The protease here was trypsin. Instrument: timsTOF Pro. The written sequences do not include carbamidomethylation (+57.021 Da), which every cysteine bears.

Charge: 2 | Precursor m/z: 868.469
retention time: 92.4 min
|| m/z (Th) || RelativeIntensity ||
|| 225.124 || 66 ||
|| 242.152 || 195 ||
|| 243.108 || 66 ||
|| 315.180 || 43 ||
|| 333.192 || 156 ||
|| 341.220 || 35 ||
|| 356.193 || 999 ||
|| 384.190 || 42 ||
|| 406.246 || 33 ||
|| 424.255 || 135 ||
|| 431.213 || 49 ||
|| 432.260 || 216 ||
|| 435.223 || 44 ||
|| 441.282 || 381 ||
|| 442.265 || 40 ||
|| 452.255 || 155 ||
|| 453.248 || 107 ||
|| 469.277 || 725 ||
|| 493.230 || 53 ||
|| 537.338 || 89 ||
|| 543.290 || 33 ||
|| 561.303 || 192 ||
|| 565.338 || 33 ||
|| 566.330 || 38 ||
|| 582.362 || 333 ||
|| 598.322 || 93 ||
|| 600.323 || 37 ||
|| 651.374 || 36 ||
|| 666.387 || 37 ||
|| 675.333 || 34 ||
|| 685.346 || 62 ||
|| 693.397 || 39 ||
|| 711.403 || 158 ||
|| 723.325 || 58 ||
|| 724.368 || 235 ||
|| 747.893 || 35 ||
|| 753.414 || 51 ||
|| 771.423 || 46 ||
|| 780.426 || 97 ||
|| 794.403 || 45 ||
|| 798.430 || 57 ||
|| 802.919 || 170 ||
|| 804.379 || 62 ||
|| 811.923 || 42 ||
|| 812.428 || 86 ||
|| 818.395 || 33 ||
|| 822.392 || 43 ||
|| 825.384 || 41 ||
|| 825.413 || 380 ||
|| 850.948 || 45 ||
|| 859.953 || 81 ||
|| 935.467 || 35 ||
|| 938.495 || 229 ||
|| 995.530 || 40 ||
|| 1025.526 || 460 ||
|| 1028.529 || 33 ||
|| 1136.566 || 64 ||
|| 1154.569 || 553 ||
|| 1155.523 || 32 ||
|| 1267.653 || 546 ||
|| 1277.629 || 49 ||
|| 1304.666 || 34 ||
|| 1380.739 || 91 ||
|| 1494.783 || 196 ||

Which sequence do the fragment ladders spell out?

The precursor has m/z 868.469 and charge 2+, which gives a neutral mass of 1734.923 Da.

Beginning at water plus a proton (19.018), read the y ions from the C-terminus:
y2 333.192: +314.174 = tentatively K + W, order unknown
y3 432.260: +99.068 = V
y4 561.303: +129.043 = E
y5 724.368: +163.065 = Y
y6 825.413: +101.045 = T
y7 938.495: +113.082 = L/I
y8 1025.526: +87.031 = S
y9 1154.569: +129.043 = E
y10 1267.653: +113.084 = L/I
y11 1380.739: +113.086 = L/I
y12 1494.783: +114.044 = N
From the end of the y ladder to the whole peptide (MH+): 241.15 = tentatively L/I + Q, order unknown

The b ions, taken from the N-terminus, build up from a proton (1.007):
b2 242.152: +241.145 = tentatively L/I + Q, order unknown
b3 356.193: +114.041 = N
b4 469.277: +113.084 = L/I
b5 582.362: +113.085 = L/I
b6 711.403: +129.041 = E
b7 798.430: +87.027 = S
b 1304.666: +506.236 = a gap of unknown composition
Delta (MH+ - H2O - last b): 413.25 = a gap of unknown composition

Putting the steps together: <241.145>NLLESLTYEV<314.174>. This is not a full sequence. Each L may be isoleucine.

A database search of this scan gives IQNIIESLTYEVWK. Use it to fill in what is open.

241.145 = IQ (calculated 241.143)
314.174 = WK (calculated 314.174)
Calculated mass 1734.919 Da; observed 1734.923 Da.

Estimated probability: 99%
Ion assignments: 356.193: b3+, 469.277: b4+, 1154.569: y9+, 1267.653: y10+, 1025.526: y8+, 441.282: a4+, 825.413: y6+, 582.362: b5+, 724.368: y5+, 938.495: y7+, 432.260: y3+, 1494.783: y12+, 242.152: b2+, 561.303: y4+, 802.919: y13-H2O++, 711.403: b6+, 333.192: y2+, 452.255: b4-NH3+, 780.426: b7-H2O+, 1380.739: y11+, 859.953: parent-NH3++, 243.108: int QN, 225.124: b2-NH3+, 1136.566: y9-H2O+, 798.430: b7+, 493.230: int TYEV, 431.213: int ESLT, 315.180: y2-H2O+, 811.923: y13++, 995.530: b9-NH3+, 693.397: b6-H2O+, 747.893: y12++, 341.220: int NII, 1304.666: b11+, 565.338: b5-NH3+, 543.290: y4-H2O+